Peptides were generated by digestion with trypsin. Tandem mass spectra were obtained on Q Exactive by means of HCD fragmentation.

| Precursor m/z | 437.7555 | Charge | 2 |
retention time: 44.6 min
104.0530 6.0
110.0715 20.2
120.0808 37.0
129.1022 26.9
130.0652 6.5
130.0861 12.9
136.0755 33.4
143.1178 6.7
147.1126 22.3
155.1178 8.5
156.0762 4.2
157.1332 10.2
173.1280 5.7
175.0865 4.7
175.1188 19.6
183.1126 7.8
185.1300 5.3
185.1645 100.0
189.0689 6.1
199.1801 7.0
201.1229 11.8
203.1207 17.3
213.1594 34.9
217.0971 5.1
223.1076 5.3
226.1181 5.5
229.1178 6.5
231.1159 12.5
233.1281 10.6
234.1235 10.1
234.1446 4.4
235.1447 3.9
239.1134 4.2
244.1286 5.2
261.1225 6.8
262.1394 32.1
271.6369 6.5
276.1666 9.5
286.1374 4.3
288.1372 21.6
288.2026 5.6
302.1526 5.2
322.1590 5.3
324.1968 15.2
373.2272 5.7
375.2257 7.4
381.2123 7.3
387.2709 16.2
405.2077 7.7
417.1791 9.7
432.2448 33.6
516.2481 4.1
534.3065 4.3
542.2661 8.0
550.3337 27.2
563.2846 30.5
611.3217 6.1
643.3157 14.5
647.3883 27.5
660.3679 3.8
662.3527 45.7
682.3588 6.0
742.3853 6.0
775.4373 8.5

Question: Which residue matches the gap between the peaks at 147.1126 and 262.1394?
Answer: Spacing 115.0268 -> aspartate (D), residue mass 115.0269.

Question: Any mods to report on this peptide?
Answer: No reportable modification.

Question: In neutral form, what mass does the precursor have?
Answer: 873.496 Da, obtained as 2 × (m/z − 1.00728).

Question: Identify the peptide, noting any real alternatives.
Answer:
1) VIVMGLDK (confidence 99%)

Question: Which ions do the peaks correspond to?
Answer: [(104.0530, "M immonium"), (129.1022, "y1-H2O"), (130.0861, "y1-NH3"), (147.1126, "y1"), (185.1645, "a2"), (213.1594, "b2"), (244.1286, "y2-H2O"), (262.1394, "y2"), (286.1374, "int. GLD"), (288.1372, "int. VMG"), (302.1526, "int. MGL"), (375.2257, "y3"), (417.1791, "int. MGLD"), (432.2448, "y4"), (563.2846, "y5"), (662.3527, "y6"), (775.4373, "y7")]

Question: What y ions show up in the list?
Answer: y1, y2, y3, y4, y5, y6 and y7.

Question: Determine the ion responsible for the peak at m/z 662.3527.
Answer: Identity of m/z 662.3527: y6 - the last 6 residues (VMGLDK), charge 1+.